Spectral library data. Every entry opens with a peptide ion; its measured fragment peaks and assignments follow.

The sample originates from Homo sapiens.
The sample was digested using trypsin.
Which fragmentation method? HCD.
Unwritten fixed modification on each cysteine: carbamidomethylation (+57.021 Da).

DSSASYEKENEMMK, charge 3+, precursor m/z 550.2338
[102.056]=3 = Imm-E
[104.054]=4 = Imm-M
[112.088]=6
[115.051]=6
[120.081]=5
[129.103]=16 = y1-H2O
[130.050]=8
[130.087]=6 = y1-NH3
[131.082]=6
[136.076]=25 = Imm-Y
[146.064]=100
[147.113]=13 = y1
[157.061]=6
[159.077]=6
[160.043]=10
[164.074]=3
[175.072]=32 = a2
[175.119]=7
[178.053]=26
[183.124]=3
[185.056]=8 = b2-H2O
[187.043]=7
[194.031]=4
[201.135]=3
[203.066]=14 = b2
[203.925]=9
[210.025]=8
[218.997]=3
[223.108]=5
[239.095]=4
[244.093]=4
[244.141]=3
[262.151]=3
[272.088]=9 = b3-H2O
[278.154]=9 = y2
[283.144]=18
[294.029]=5
[302.210]=5
[311.139]=5
[323.110]=7
[359.168]=6
[383.652]=4
[384.658]=11
[404.163]=3
[409.194]=5 = y3
[413.169]=8
[419.168]=6
[428.174]=4
[447.680]=6
[451.223]=7
[454.671]=3
[460.716]=7
[461.219]=7
[467.180]=3
[469.685]=5
[470.179]=3
[471.697]=3
[476.190]=5
[476.223]=4
[476.877]=4
[480.704]=10
[482.191]=5
[483.218]=7
[488.714]=3
[489.218]=10
[491.196]=4
[491.697]=5
[493.712]=3
[495.217]=7
[497.719]=6
[498.222]=20
[503.721]=7
[504.222]=28
[510.223]=5
[511.228]=8
[512.726]=7
[513.228]=33
[517.231]=4
[519.227]=4
[519.730]=6 = y8^2
[520.228]=16 = y4-H2O
[526.234]=5
[528.232]=6
[529.232]=9
[542.240]=6
[601.266]=8 = y9^2
[644.324]=3
[644.782]=18 = y10^2
[652.278]=3 = y5
[680.299]=15 = y11^2
[715.311]=3
[723.818]=23 = y12^2
[767.833]=3
[781.323]=6 = y6
[790.431]=20
[901.437]=4
[909.420]=7 = y7
[937.500]=4
[1038.459]=7 = y8
[1288.558]=4 = y10
Confidence in the match: 0.99

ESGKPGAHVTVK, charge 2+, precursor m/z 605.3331
[102.830]=1
[110.072]=3 = Imm-H
[113.289]=1
[129.103]=66 = y1-H2O
[130.087]=2 = y1-NH3
[147.113]=9 = y1
[169.097]=2
[171.077]=2
[173.128]=2
[175.119]=2
[186.124]=55 = int GK
[189.087]=2 = a2
[199.072]=3 = b2-H2O
[203.866]=10
[223.753]=1
[246.182]=7 = y2
[261.287]=1
[273.157]=6 = int SGK
[276.425]=1
[283.142]=3
[302.213]=5
[328.116]=1
[347.229]=11 = y3
[363.178]=4 = int PGAH
[366.179]=6
[373.684]=4 = b8-H2O^2
[383.191]=2
[384.189]=9 = b4-H2O
[386.743]=2
[402.201]=3 = b4
[404.739]=5 = y8^2
[418.941]=2
[424.001]=2
[424.032]=2
[432.225]=2 = b9^2
[438.204]=3
[446.299]=3 = y4
[462.246]=9 = int PGAHV
[464.737]=8
[468.787]=5 = y9^2
[473.741]=8 = b10-H2O^2
[482.749]=4 = b10^2
[497.298]=6 = y10^2
[514.273]=2
[523.278]=4 = b11-H2O^2
[529.256]=2
[532.283]=3 = b11^2
[540.814]=8 = y11^2
[545.285]=3
[563.297]=4 = int PGAHVT
[583.359]=4 = y5
[587.325]=5
[596.329]=47 = parent-H2O^2
[644.355]=5
[662.363]=11
[680.374]=3
[711.417]=7 = y7
[746.361]=3 = b8-H2O
[790.456]=7 = y8-H2O
[808.469]=100 = y8
[808.558]=3
[817.435]=2
[846.436]=2
[863.439]=4 = b9
[895.839]=2
[899.724]=1
[946.475]=3 = b10-H2O
[964.486]=3 = b10
[978.358]=1
[993.581]=4 = y10
[1045.546]=2 = b11-H2O
[1063.553]=2 = b11
[1080.662]=2
Confidence in the match: 0.99

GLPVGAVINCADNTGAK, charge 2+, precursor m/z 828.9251
[120.081]=11
[126.296]=8
[128.379]=7
[143.118]=14 = a2
[155.872]=8
[165.751]=9
[169.134]=56 = int PV-CO
[175.119]=11
[178.053]=38
[197.129]=25 = int PV
[210.025]=15
[228.134]=17 = int IN
[231.569]=9
[254.149]=11 = int PVG
[268.166]=22 = b3
[297.192]=11
[302.215]=27
[303.179]=11
[308.106]=18
[325.187]=39 = int PVGA
[347.206]=10
[364.988]=7
[376.221]=8 = y4
[377.132]=10
[396.259]=13 = a5
[423.087]=13
[423.119]=12
[424.256]=39 = b5
[467.298]=12 = a6
[469.095]=9
[490.262]=17 = y5
[495.294]=23 = b6
[515.263]=16
[537.339]=14 = int PVGAVI
[594.358]=18 = b7
[605.288]=13 = y6
[639.202]=13
[664.379]=16
[676.328]=11 = y7
[735.360]=10 = y15-NH3^2
[743.869]=100 = y15^2
[836.360]=23 = y8
[901.653]=11
[946.445]=9
[950.402]=71 = y9
[988.450]=21
[990.465]=25
[1029.513]=45
[1063.483]=89 = y10
[1116.545]=15
[1162.547]=32 = y11
[1234.586]=14
[1290.611]=65 = y13
[1350.638]=15
[1389.682]=15 = y14
[1414.791]=9
[1486.750]=10 = y15
Confidence in the match: 0.99

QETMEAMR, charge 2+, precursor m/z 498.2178
[101.072]=9 = a1
[102.055]=4 = Imm-E
[104.054]=15 = Imm-M
[104.122]=4
[110.072]=13
[120.081]=8
[123.081]=9
[128.082]=9
[129.066]=7
[129.103]=19
[130.086]=5
[145.097]=7
[147.077]=8
[147.113]=12
[155.046]=6
[155.082]=8
[157.097]=10
[169.134]=4
[173.092]=7
[175.119]=32 = y1
[178.053]=16
[178.089]=4
[195.077]=13
[201.124]=6
[204.420]=24
[205.101]=10 = int TM-CO
[210.025]=10
[210.455]=4
[212.104]=21
[223.071]=6
[226.119]=7
[230.114]=16 = a2
[233.096]=7 = int TM
[240.098]=25 = b2-H2O
[241.082]=12 = b2-NH3
[261.091]=7 = int ME
[262.118]=5
[265.853]=5
[269.106]=5
[289.133]=6 = y2-NH3
[301.591]=5
[302.211]=13
[306.160]=10 = y2
[326.031]=4
[328.203]=12
[341.147]=7 = b3-H2O
[342.130]=23 = b3-NH3
[361.232]=5
[363.633]=4
[377.197]=49 = y3
[379.161]=23
[385.711]=5
[386.213]=7
[389.034]=5
[397.173]=8
[422.532]=5
[426.935]=7
[444.243]=6
[480.208]=14
[481.598]=4
[488.229]=8 = y4-H2O
[489.213]=100 = parent-H2O^2
[489.250]=5
[506.240]=71 = y4
[523.260]=6
[553.265]=6
[566.320]=5
[599.228]=5
[637.282]=30 = y5
[672.266]=10 = b6-H2O
[673.362]=5
[737.444]=6
[738.328]=80 = y6
[742.522]=5
[770.416]=10
[798.350]=8
[838.726]=6
[850.516]=5
[867.370]=15 = y7
[877.401]=7
[964.882]=6
Confidence in the match: 0.99